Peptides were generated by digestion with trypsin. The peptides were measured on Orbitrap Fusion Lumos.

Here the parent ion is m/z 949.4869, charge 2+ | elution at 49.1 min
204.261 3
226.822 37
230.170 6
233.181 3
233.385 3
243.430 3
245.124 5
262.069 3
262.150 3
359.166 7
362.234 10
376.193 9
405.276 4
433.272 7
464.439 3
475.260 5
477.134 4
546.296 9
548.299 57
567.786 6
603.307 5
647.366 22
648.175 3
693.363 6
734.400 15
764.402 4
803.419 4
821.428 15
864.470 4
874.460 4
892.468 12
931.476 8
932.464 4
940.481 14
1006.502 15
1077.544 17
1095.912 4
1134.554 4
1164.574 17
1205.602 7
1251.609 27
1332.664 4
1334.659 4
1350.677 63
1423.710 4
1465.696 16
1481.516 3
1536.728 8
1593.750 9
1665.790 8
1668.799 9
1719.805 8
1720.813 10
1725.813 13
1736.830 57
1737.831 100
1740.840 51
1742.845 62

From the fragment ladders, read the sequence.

A precursor at m/z 949.4869 with charge 2+ means a neutral mass of 1896.959 Da.

y series, read from the C-terminus, starting from water plus a proton (19.018):
y2 262.150: +243.132 = a gap that could be R + S
y3 376.193: +114.043 = N
y4 475.260: +99.067 = V
y5 546.296: +71.036 = A
y6 693.363: +147.067 = F
y7 764.402: +71.039 = A
y ion 1006.502: +242.100 = a gap that could be N + Q
y ion 1164.574: +158.072 = a gap that could be A + S, or G + T
y ion 1251.609: +87.035 = S
y ion 1350.677: +99.068 = V
y ion 1465.696: +115.019 = D
y ion 1536.728: +71.032 = A
Remaining mass between the last y ion and MH+: 361.24 = G with the terminal +304.21

For the b series, read from the N-terminus and start from a proton (1.007):
b1 362.234: +361.227 = G with the terminal +304.21
b2 433.272: +71.038 = A
b3 548.299: +115.027 = D
b4 647.366: +99.067 = V
b5 734.400: +87.034 = S
b6 821.428: +87.028 = S
b7 892.468: +71.040 = A
b9 1077.544: +185.076 = a gap that could be A + N, or G + Q
b10 1134.554: +57.010 = G
b11 1205.602: +71.048 = A
b13 1423.710: +218.108 = a gap that could be A + F

Putting the steps together: (+304.21)-GADVSSA<185.076>GAFAVN<243.132>. This is not a full sequence.

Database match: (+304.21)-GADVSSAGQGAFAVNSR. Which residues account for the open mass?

The gap of 185.076 is GQ, calculated 185.080.
The gap of 243.132 is SR, calculated 243.133.
Calculated mass 1896.961 Da; observed 1896.959 Da.

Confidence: firm, 99%
Peak assignments: 245.124 (y(2)-NH3), 262.150 (y(2)), 359.166 (y(3)-NH3), 362.234 (b(1)), 376.193 (y(3)), 405.276 (a(2)), 433.272 (b(2)), 475.260 (y(4)), 546.296 (y(5)), 548.299 (b(3)), 647.366 (b(4)), 693.363 (y(6)), 734.400 (b(5)), 764.402 (y(7)), 803.419 (b(6)-H2O), 821.428 (b(6)), 864.470 (a(7)), 874.460 (b(7)-H2O), 892.468 (b(7)), 931.476 (b(8)-H2O), 932.464 (y(9)-NH3), 940.481 (prec-H2O++), 1006.502 (y(10)), 1077.544 (b(9)), 1134.554 (b(10)), 1164.574 (y(12)), 1205.602 (b(11)), 1251.609 (y(13)), 1332.664 (y(14)-H2O), 1334.659 (b(12)-H2O), 1350.677 (y(14)), 1423.710 (b(13)), 1465.696 (y(15)), 1536.728 (y(16))